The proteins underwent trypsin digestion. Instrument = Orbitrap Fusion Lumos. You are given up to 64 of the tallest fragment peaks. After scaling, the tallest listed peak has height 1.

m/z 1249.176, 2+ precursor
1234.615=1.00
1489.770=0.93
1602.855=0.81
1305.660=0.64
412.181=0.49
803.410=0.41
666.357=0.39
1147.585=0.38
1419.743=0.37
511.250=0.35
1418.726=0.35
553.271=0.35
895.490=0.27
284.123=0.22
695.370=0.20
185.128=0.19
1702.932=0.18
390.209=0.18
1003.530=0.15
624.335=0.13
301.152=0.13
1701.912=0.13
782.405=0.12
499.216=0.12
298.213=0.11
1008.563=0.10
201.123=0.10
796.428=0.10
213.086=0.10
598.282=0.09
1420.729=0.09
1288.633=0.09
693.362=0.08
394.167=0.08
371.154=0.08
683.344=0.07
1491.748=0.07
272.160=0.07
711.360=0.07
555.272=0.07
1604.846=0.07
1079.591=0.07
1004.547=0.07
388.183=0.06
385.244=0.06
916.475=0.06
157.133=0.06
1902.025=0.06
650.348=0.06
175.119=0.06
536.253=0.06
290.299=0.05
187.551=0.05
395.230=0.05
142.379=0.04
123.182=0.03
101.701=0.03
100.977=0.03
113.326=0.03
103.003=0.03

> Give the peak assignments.
1234.615 y11; 1489.770 y14; 1602.855 y15; 1305.660 y12; 412.181 internal PDAQ; 803.410 y6; 666.357 y5; 1147.585 y10; 511.250 internal PDAQV; 1418.726 y13; 553.271 y4; 895.490 b9; 284.123 internal PDA; 185.128 b2; 390.209 y3; 1003.530 y8; 624.335 internal PDAQVL; 1701.912 y16; 298.213 b3; 1008.563 b10; 201.123 internal LS; 796.428 b8; 213.086 internal PD; 1288.633 y12-17; 371.154 internal SPDA; 272.160 internal ALS; 385.244 b4; 157.133 a2; 650.348 b7-18; 175.119 y1; 536.253 y4-17

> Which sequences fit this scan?
1. LALSPDAQVLALASGSSIHLYNTR	near certain

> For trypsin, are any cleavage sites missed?
No.

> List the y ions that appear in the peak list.
y1, y3, y4, y5, y6, y8, y10, y11, y12, y13, y14, y15 and y16.

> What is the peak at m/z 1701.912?
The m/z 1701.912 peak is y16, meaning the last 16 residues (VLALASGSSIHLYNTR), charge 1+.

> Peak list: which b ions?
b2, b3, b4, b8, b9 and b10.